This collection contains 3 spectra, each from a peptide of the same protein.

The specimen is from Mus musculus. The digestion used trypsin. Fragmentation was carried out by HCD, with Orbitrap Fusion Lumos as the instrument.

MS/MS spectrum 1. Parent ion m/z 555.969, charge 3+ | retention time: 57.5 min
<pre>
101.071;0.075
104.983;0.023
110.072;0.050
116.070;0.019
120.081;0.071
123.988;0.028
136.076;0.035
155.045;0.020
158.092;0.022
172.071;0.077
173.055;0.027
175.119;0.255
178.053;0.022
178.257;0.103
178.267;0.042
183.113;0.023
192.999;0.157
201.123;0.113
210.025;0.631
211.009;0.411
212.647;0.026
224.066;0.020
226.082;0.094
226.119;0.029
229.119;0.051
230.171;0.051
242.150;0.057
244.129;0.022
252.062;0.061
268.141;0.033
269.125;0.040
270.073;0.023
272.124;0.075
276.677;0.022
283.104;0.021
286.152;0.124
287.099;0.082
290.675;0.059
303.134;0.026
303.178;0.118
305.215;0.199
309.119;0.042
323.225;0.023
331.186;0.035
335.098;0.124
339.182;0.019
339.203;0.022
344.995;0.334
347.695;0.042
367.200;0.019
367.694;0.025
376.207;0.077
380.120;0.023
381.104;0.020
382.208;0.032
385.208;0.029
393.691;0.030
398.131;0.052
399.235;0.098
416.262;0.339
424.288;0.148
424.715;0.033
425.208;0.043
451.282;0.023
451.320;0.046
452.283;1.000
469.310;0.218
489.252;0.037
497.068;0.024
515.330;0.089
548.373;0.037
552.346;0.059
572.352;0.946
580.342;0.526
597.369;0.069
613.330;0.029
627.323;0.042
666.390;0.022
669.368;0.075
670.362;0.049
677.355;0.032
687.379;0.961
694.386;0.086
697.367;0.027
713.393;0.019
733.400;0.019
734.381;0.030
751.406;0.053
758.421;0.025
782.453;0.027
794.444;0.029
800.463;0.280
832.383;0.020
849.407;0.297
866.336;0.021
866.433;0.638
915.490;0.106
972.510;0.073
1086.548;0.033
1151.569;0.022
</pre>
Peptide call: [TMTpro]-FQNGDIDGVLQR
Estimated confidence: near certain
Other contenders: none found
What each peak is:
101.071 Imm-Q
120.081 Imm-F
158.092 y1-NH3
172.071 int NG
173.055 int GD
175.119 y1
201.123 int DI-CO
229.119 int DI
242.150 int LQ
272.124 int DGV
286.152 y2-NH3
287.099 int NGD
303.178 y2
305.215 cleaved tag
385.208 int IDGV
399.235 y3-NH3
416.262 y3
424.288 a1
452.283 b1
515.330 y4
552.346 a2
572.352 y5
580.342 b2
666.390 a3
669.368 y6-H2O
677.355 b3-NH3
687.379 y6
694.386 b3
733.400 b4-H2O
734.381 b4-NH3
751.406 b4
782.453 y7-H2O
800.463 y7
849.407 b5-NH3
866.433 b5
915.490 y8
972.510 y9
1086.548 y10
1151.569 b8

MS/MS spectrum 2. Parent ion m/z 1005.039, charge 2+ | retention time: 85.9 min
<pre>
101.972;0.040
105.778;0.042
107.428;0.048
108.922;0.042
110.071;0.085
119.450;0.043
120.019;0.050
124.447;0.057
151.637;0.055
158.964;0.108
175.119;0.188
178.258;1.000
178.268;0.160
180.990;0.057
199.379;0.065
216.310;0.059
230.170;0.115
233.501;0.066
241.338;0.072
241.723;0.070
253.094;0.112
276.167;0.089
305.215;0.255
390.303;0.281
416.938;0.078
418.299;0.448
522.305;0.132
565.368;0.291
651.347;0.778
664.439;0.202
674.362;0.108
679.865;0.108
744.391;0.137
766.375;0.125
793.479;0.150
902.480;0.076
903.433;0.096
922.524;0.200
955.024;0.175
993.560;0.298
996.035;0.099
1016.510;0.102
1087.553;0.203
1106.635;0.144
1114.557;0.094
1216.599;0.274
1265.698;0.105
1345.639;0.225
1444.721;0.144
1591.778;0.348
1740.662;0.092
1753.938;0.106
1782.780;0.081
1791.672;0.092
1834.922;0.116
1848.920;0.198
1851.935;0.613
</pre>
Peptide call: [TMTpro]-LFVEEAIHDEFVTR
Estimated confidence: near certain
Other contenders: none found
What each peak is:
110.071 Imm-H
175.119 y1
253.094 int HD
276.167 y2
305.215 cleaved tag
390.303 a1
418.299 b1
522.305 y4
565.368 b2
651.347 y5
664.439 b3
679.865 b9++
744.391 b10++
766.375 y6
793.479 b4
903.433 y7
922.524 b5
993.560 b6
996.035 parent-H2O++
1016.510 y8
1087.553 y9
1106.635 b7
1216.599 y10
1345.639 y11
1444.721 y12
1591.778 y13

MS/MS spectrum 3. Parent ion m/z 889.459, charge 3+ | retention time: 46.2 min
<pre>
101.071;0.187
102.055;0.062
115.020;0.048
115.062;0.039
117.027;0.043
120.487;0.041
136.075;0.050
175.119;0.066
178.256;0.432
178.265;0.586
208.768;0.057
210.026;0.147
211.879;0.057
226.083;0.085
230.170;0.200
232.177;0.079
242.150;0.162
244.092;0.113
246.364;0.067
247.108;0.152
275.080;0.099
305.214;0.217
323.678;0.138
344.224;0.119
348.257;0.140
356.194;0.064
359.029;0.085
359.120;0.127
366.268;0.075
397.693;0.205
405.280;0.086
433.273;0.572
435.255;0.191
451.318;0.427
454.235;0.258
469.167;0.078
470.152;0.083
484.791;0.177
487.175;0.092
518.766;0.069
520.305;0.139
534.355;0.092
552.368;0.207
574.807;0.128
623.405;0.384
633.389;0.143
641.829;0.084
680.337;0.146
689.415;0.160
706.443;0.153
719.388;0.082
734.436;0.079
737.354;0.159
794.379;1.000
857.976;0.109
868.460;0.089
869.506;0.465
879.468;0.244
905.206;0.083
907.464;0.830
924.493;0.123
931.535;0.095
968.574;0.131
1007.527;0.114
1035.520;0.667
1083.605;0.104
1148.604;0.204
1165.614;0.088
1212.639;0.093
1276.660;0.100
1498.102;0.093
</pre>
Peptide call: [TMTpro]-QSC[Carbamidomethyl]GGLQLQNEDVYM[Oxidation]ATK[TMTpro]
Estimated confidence: very likely
Other contenders: none found
What each peak is:
101.071 Imm-Q
102.055 Imm-E
136.075 Imm-Y
226.083 int NE-H2O
242.150 int LQ
244.092 int NE
275.080 int C[Carbamidomethyl]GG
305.214 cleaved tag
356.194 int LQN
359.120 int NED
405.280 a1
433.273 b1
451.318 y1
487.175 int QNED
520.305 b2
534.355 y2-H2O
552.368 y2
623.405 y3
680.337 b3
706.443 y4-CH4SO
737.354 b4
794.379 b5
869.506 y5-CH4SO
879.468 a6
907.464 b6
968.574 y6-CH4SO
1007.527 a7
1035.520 b7
1083.605 y7-CH4SO
1148.604 b8
1212.639 y8-CH4SO
1276.660 b9

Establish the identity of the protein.
Mitochondrial 10-formyltetrahydrofolate dehydrogenase (Aldh1l2, Q8K009).

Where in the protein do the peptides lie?
QSCGGLQLQNEDVYMATK (387-404), LFVEEAIHDEFVTR (734-747), FQNGDIDGVLQR (836-847).

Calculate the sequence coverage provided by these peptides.
5%, that is 44 of 923 residues.